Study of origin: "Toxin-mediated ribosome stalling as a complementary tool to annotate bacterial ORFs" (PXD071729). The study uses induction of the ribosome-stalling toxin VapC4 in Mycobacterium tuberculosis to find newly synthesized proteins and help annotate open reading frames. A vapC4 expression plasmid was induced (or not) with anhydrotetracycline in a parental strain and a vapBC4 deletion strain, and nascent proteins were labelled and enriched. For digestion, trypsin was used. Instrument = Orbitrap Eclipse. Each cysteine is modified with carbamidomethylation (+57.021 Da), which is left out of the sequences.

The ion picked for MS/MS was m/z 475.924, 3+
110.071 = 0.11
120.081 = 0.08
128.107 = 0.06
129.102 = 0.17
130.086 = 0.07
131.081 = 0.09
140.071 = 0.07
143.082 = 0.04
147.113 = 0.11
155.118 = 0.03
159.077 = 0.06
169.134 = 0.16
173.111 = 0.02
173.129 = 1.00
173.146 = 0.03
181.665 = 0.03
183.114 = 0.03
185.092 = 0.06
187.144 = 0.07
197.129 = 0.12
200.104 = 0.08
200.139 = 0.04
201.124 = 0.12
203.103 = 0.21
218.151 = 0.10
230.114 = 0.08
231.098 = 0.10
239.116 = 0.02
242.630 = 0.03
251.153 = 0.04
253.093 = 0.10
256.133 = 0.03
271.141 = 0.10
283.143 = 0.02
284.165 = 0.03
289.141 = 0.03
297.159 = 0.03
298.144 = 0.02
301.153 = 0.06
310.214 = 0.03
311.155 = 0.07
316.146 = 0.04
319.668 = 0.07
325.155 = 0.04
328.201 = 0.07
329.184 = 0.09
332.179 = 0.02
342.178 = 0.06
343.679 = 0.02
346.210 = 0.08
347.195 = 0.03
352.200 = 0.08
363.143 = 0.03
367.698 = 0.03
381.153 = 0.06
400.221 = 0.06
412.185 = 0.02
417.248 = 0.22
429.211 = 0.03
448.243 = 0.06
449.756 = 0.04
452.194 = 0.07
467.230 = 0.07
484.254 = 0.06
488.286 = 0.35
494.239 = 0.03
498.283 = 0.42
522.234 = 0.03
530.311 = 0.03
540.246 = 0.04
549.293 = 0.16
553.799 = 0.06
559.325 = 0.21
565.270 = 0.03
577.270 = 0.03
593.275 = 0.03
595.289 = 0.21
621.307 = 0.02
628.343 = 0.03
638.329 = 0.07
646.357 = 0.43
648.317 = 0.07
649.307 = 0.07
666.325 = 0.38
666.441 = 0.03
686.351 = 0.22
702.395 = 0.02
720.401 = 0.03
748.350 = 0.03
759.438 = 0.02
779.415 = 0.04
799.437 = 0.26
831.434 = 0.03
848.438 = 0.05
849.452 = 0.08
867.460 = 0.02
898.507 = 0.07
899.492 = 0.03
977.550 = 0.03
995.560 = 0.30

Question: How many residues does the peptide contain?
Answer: Residue count: 13.

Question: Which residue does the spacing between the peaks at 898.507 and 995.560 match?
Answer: Between the peaks lies a gap of 97.053, matching proline (P), for which the residue mass is 97.053.

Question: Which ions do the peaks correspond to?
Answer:
147.113  y1 +K
347.195  y3 +AE
448.243  y4 +T
549.293  y5 +T
686.351  y6 +H
343.679  y6²⁺
799.437  y7 +L
400.221  y7²⁺
898.507  y8 +V
449.756  y8²⁺
995.560  y9 +P
498.283  y9²⁺
201.124  b2 +TV
129.102  y1-H2O
130.086  y1-NH3
329.184  y3-H2O
977.550  y9-H2O
553.799  y10-H2O²⁺
183.114  b2-H2O
284.165  b3-H2O
173.129  a2
310.214  internal-PVL
110.071  Imm-H

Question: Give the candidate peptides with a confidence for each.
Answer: TVTEPVLHTTAEK
Estimated confidence: fairly high
Close rivals: TVTEPVLHTTEAK (very low)
Probable co-eluting peptide: TLHDQALSAAAQAK/3 at m/z 475.59, with y2 218.151, y3 346.210, b3 352.200, y4 417.248, b4 467.230, y5 488.286, y6 559.325, b5 595.289, y7 646.357, b6 666.325, y8 759.438, b7 779.415